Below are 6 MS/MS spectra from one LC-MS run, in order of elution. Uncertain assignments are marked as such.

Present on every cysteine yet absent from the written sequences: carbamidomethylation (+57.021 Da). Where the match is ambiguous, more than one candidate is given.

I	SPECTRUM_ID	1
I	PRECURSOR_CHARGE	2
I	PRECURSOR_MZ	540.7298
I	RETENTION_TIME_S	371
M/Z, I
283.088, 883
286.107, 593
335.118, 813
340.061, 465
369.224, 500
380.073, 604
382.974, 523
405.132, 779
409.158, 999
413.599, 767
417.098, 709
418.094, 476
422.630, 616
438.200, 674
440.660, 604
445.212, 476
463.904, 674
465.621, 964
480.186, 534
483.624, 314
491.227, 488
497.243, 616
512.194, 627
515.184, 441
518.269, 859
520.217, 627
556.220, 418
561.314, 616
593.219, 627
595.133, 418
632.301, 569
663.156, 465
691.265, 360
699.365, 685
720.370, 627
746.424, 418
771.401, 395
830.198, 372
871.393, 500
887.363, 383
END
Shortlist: not identified
Precursor neutral mass: 1079.445 Da

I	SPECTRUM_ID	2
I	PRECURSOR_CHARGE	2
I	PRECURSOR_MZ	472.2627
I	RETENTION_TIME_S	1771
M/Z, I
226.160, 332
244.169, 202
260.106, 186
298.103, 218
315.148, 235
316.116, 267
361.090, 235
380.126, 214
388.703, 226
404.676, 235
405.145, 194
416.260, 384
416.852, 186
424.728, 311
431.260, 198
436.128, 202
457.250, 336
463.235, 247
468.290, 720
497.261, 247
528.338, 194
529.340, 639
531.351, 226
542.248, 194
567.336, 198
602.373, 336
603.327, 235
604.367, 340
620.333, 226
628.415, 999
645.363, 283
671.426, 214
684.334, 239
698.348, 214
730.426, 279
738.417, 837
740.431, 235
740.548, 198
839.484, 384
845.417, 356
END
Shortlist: unidentified
Precursor neutral mass: 942.511 Da

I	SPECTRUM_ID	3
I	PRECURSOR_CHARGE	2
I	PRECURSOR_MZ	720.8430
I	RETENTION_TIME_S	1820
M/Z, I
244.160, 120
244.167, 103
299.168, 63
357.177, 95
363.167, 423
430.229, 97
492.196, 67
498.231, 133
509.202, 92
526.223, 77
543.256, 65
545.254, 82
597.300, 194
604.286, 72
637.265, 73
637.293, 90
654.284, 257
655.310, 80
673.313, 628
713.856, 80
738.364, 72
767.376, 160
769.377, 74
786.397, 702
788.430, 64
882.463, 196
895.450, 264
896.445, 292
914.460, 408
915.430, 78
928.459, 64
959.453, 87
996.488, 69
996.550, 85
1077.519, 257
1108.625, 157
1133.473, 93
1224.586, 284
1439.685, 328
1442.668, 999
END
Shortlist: unassigned
Precursor neutral mass: 1439.671 Da
Some peaks fit a peptide that may have been co-isolated: TNFYQLGADGEPK, 2+, precursor 720.34. Ions: 244.17 -> y2 | 363.17 -> b3 | 430.23 -> y4 | 545.25 -> y5 | 654.28 -> b5 | 673.31 -> y7 | 767.38 -> b6 | 786.40 -> y8 | 914.46 -> y9 | 1077.52 -> y10 | 1224.59 -> y11

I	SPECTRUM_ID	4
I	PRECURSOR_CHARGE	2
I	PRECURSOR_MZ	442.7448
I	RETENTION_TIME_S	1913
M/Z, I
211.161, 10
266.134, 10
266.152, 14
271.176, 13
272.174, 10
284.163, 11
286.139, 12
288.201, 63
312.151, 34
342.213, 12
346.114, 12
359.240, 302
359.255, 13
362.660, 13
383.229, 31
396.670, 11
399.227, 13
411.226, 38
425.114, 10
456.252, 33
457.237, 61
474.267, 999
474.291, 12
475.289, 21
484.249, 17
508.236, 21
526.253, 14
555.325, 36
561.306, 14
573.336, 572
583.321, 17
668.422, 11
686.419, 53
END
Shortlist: not identified
Precursor neutral mass: 883.475 Da

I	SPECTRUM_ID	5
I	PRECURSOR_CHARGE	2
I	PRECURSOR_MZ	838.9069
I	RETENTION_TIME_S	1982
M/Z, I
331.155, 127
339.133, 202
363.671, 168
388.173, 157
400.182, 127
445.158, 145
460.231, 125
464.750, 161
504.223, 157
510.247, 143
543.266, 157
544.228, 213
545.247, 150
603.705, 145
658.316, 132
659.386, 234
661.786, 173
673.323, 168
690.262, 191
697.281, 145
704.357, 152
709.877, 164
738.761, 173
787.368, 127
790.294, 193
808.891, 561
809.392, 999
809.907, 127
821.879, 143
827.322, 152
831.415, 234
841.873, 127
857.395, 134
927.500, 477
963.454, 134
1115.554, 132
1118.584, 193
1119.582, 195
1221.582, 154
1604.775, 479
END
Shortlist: no confident match
Precursor neutral mass: 1675.799 Da

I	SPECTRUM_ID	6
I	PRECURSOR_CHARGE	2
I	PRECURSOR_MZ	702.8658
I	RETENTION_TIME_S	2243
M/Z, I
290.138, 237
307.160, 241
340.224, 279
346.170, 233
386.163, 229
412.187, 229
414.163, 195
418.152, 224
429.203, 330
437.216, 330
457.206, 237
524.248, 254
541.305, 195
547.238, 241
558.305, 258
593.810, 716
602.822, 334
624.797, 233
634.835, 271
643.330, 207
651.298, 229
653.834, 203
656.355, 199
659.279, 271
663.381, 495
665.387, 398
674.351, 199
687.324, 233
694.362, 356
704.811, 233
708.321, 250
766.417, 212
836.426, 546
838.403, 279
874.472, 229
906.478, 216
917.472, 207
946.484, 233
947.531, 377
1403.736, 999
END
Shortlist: no reliable match
Precursor neutral mass: 1403.717 Da

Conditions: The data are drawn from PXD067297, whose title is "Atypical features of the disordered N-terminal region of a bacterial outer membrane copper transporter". The material is from Caulobacter vibrioides NA1000. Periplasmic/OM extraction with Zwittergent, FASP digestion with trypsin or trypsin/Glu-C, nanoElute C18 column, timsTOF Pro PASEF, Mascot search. Conditions of this sample: strain: NA1000; medium: PYE. Digestion enzyme: trypsin. The mass spectrometer used for acquisition was timsTOF Pro.